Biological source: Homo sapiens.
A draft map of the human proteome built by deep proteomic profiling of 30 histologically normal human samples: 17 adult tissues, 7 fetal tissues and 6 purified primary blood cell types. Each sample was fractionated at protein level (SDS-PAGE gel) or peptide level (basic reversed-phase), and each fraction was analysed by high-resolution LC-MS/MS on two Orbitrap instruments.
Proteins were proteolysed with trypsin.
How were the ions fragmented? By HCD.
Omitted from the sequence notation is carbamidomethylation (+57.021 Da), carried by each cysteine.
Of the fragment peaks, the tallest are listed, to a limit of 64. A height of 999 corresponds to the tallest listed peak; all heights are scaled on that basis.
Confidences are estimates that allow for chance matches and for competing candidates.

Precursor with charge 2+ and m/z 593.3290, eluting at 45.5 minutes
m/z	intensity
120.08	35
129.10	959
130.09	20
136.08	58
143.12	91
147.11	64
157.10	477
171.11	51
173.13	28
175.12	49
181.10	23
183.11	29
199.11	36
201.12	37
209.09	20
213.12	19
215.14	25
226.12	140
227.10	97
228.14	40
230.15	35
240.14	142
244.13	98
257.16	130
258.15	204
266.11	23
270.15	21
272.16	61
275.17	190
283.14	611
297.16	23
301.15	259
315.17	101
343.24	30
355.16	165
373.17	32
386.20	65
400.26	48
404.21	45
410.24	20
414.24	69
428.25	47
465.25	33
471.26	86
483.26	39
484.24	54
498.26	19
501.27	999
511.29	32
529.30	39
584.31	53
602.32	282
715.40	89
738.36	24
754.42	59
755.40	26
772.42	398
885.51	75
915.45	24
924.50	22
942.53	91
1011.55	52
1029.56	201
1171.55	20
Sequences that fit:
1) [Carbamyl]-ISGLGLTPEQK (confidence 0.99)
Modified residues: carbamylation on the N-terminus
Molecular formula: C51H88N14O18
Bond coverage: 10 of 10
Source protein: Apoptosis-inducing factor 1, mitochondrial (AIFM1, O95831)
Protein positions: 99-109
Measured neutral mass: 1184.643 Da
Peak assignments: y4 (501.27) | a1 (129.10) | b3-H2O (283.14) | b1 (157.10) | y7 (772.42) | y5 (602.32) | b3 (301.15) | y2-NH3 (258.15) | y10 (1029.56) | y2 (275.17) | int. PEQ (355.16) | b2-H2O (226.12) | y2-H2O (257.16) | int. SGLG (315.17) | b2 (244.13) | int. PE (227.10) | y9 (942.53) | int. GL-CO (143.12) | y6 (715.40) | b5 (471.26) | y8 (885.51) | b4 (414.24) | y3-H2O (386.20) | y1 (147.11) | int. GLT (272.16) | y7-H2O (754.42) | y4-NH3 (484.24) | y5-H2O (584.31) | y10-H2O (1011.55) | int. GL (171.11) | y3 (404.21) | int. GLG (228.14) | y4-H2O (483.26) | int. TP (199.11) | y7-NH3 (755.40) | int. LT (215.14) | int. TP-H2O (181.10) | int. PE-H2O (209.09) | y1-NH3 (130.09)